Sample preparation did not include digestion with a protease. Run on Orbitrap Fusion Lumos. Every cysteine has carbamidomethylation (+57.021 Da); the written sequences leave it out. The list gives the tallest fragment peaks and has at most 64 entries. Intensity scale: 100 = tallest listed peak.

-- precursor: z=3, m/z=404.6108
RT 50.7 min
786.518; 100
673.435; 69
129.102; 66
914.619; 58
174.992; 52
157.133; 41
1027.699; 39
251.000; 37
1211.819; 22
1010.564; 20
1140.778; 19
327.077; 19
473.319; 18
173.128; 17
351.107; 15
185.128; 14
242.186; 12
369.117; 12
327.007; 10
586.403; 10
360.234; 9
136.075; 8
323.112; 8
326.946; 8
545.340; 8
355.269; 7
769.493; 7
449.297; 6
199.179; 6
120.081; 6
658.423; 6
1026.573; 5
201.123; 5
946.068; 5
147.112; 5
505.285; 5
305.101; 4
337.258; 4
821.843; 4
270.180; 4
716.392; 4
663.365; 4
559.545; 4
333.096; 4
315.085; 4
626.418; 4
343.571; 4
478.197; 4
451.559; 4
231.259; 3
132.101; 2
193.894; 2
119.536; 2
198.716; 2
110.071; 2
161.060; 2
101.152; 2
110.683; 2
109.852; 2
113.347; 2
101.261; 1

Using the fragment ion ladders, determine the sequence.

The neutral mass is 1210.811 Da for the 3+ precursor at m/z 404.6108.

y series | from C-terminus | start H2O + H+ (19.018):
y1 147.112: +128.094 = K
y3 360.234: +213.122 = a gap consistent with G + R, or N + V
y4 473.319: +113.085 = L/I
y5 586.403: +113.084 = L/I
y6 673.435: +87.032 = S
y7 786.518: +113.083 = L/I
y8 914.619: +128.101 = K
y9 1027.699: +113.080 = L/I
y10 1140.778: +113.079 = L/I
Whole peptide (MH+) minus the last y ion: 71.04 = A

b fragments, read from the N-terminus, starting with one proton (1.007):
b2 185.128: +184.121 = a gap consistent with A + L/I
b(n) 626.418: +441.290 = unidentified residues

So far the sequence reads ALLKLSLL<213.122>K, with masses in place of the unread parts. Any L could be I.

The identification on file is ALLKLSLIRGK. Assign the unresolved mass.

RG weighs 213.123, for the gap of 213.122.
Peptide mass: 1210.813 Da (calculated).

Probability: 0.99
Peaks accounted for:
  147.112 y1
  360.234 y3
  473.319 y4
  586.403 y5
  673.435 y6
  786.518 y7
  914.619 y8
  1027.699 y9
  1140.778 y10
  185.128 b2
  626.418 b6
  129.102 y1-H2O
  769.493 y7-NH3
  449.297 y8-NH3++
  157.133 a2
  1211.819 precursor
  173.128 internal LS-CO
  201.123 internal LS
  242.186 internal LK
  355.269 internal LLK